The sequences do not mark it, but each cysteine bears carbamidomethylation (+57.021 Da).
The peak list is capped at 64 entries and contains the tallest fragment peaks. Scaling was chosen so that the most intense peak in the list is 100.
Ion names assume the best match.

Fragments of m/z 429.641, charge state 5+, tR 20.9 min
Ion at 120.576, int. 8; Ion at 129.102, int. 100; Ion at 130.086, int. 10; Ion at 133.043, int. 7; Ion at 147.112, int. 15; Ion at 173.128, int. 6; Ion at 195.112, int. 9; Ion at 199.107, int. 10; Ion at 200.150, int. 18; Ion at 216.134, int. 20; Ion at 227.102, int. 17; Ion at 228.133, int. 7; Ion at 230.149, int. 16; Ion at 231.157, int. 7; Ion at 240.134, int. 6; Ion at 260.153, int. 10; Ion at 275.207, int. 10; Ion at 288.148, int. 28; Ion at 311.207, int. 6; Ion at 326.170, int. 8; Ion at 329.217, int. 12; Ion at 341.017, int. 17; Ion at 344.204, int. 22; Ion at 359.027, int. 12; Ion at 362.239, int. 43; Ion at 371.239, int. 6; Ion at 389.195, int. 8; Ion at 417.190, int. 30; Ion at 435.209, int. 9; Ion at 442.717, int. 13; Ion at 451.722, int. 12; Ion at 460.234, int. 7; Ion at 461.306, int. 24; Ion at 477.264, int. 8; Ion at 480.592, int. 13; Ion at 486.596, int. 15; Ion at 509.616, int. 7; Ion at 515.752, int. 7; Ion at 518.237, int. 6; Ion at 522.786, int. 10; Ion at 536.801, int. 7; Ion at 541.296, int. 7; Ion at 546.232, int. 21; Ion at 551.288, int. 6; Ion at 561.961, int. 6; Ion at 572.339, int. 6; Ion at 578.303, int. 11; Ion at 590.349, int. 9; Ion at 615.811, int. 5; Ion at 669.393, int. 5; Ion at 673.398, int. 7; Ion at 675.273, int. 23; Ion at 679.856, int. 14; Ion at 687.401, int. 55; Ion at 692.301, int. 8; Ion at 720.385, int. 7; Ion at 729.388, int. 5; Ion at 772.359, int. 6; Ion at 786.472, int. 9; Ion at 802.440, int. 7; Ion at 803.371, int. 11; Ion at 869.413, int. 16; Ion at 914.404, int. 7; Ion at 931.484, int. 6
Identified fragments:
- 147.112: y1
- 275.207: y2
- 362.239: y3
- 461.306: y4
- 231.157: y4(2+)
- 590.349: y5
- 687.401: y6
- 344.204: y6(2+)
- 786.472: y7
- 288.148: b2
- 417.190: b3
- 546.232: b4
- 675.273: b5
- 803.371: b6
- 451.722: b7(2+)
- 515.752: b8(2+)
- 615.811: b10(2+)
- 679.856: b11(2+)
- 729.388: b12(2+)
- 486.596: b12(3+)
- 561.961: b14(3+)
- 129.102: y1-H2O
- 130.086: y1-NH3
- 572.339: y5-H2O
- 669.393: y6-H2O
- 442.717: b7-H2O(2+)
- 720.385: b12-H2O(2+)
- 260.153: a2
- 389.195: a3
- 518.237: a4
- 536.801: precursor(4+)
- 199.107: internal-PE-CO
- 216.134: internal-SK
- 227.102: internal-PE
- 228.133: internal-VQ
- 230.149: internal-TK
- 311.207: internal-VTK-H2O
- 326.170: internal-VPE
- 329.217: internal-VTK
- 541.296: internal-PEVSK
Likeliest peptide: RMEEEKVQVTKVPEVSKK - 99%
Elemental formula: C92H162N26O30S | Backbone bonds with an ion: 15 of 17 | From protein: Titin (TTN, Q8WZ42) | Protein positions: 10122-10139 | Neutral mass: 2143.169 Da | Residues the ladder does not order: R1-M2, V9-T10

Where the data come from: Sample source (organism): Homo sapiens. Conditions of this sample: clinical group: histologically normal; time: fetal; material: heart; extract: basic reversed-phase peptide fractionation; method: basic reversed-phase fractionation, LTQ Orbitrap Elite; fraction: 13. The sample was digested using trypsin. Fragmentation by HCD.